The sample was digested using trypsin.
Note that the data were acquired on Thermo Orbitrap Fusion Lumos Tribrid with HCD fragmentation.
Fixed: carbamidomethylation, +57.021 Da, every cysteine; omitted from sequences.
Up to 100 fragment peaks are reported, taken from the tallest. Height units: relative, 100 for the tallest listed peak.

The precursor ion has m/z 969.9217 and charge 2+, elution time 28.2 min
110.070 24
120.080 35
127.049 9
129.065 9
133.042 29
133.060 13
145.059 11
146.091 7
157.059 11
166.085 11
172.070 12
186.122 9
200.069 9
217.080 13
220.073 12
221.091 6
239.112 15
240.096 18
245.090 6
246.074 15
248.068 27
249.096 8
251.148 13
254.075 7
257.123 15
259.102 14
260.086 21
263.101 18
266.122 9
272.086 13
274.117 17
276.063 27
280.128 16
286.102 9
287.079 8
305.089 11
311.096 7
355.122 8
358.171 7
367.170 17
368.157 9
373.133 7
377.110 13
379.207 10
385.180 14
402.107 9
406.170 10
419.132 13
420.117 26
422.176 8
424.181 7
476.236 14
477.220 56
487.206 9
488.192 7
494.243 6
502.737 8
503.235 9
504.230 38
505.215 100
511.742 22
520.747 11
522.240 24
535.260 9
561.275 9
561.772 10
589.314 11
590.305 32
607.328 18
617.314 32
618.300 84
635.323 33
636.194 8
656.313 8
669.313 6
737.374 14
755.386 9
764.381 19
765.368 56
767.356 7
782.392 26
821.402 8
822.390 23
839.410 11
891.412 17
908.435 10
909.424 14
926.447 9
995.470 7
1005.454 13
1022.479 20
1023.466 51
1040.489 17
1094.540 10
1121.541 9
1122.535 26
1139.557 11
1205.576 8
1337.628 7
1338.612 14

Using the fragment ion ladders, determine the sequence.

Charge 2+ and m/z 969.9217 put the neutral mass of the precursor at 1937.829 Da.

In the y series, reading runs from the C-terminus and begins at water plus a proton (19.018):
y1 166.085: +147.067 = F
y2 280.128: +114.043 = N
y4 424.181: +144.053 = a mass that would fit G + S
Last y -> MH+ (whole peptide): 1514.66 = a stretch of undetermined residues

We read the b series from the N-terminus, starting from a proton (1.007):
b2 257.123: +256.116 = tentatively Q + Q
b3 385.180: +128.057 = Q
b4 522.240: +137.060 = H
b5 635.323: +113.083 = L/I
b6 782.392: +147.069 = F
b7 839.410: +57.018 = G
b8 926.447: +87.037 = S
b9 1040.489: +114.042 = N
b10 1139.557: +99.068 = V

Given the precursor mass, the b ion at 1139.557 and the y ion at 424.181 break bonds that are 376.11 apart: a stretch of undetermined residues

Reading, N- to C-terminus: <256.116>QHLFGSNV<376.11><144.053>NF (unresolved stretches are given as masses). I and L are not distinguished.

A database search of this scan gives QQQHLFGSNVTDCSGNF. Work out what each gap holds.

Gap 256.116 -> QQ (256.117)
Gap 376.11 -> TDC[Carbamidomethyl] (376.105)
Gap 144.053 -> SG (144.053)
The peptide's calculated mass is 1937.833 Da.

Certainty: 0.99
Annotated peaks:
* 110.070 = imm(H)
* 120.080 = imm(F)
* 127.049 = int GS-H2O
* 133.042 = imm(C(cam))
* 145.059 = int GS
* 166.085 = y1
* 172.070 = int GN
* 217.080 = int TD
* 220.073 = int CS-CO
* 239.112 = b2-H2O
* 240.096 = b2-NH3
* 248.068 = int CS
* 251.148 = int HL
* 257.123 = b2
* 259.102 = int GSN
* 263.101 = y2-NH3
* 266.122 = int QH
* 276.063 = int DC
* 280.128 = y2
* 287.079 = int CSG-H2O
* 305.089 = int CSG
* 358.171 = int GSNV
* 367.170 = b3-H2O
* 368.157 = b3-NH3
* 377.110 = int TDC
* 379.207 = int QHL
* 385.180 = b3
* 406.170 = y4-H2O
* 419.132 = int CSGN
* 420.117 = int DCSG
* 424.181 = y4
* 494.243 = a4
* 504.230 = b4-H2O
* 505.215 = b4-NH3
* 511.742 = b9-H2O++
* 520.747 = b9++
* 522.240 = b4
* 561.275 = b10-H2O++
* 561.772 = b10-NH3++
* 607.328 = a5
* 617.314 = b5-H2O
* 618.300 = b5-NH3
* 635.323 = b5
* 669.313 = b12-H2O++
* 764.381 = b6-H2O
* 765.368 = b6-NH3
* 782.392 = b6
* 821.402 = b7-H2O
* 822.390 = b7-NH3
* 839.410 = b7
* 908.435 = b8-H2O
* 909.424 = b8-NH3
* 926.447 = b8
* 1022.479 = b9-H2O
* 1023.466 = b9-NH3
* 1040.489 = b9
* 1121.541 = b10-H2O
* 1122.535 = b10-NH3
* 1139.557 = b10
* 1337.628 = b12-H2O
* 1338.612 = b12-NH3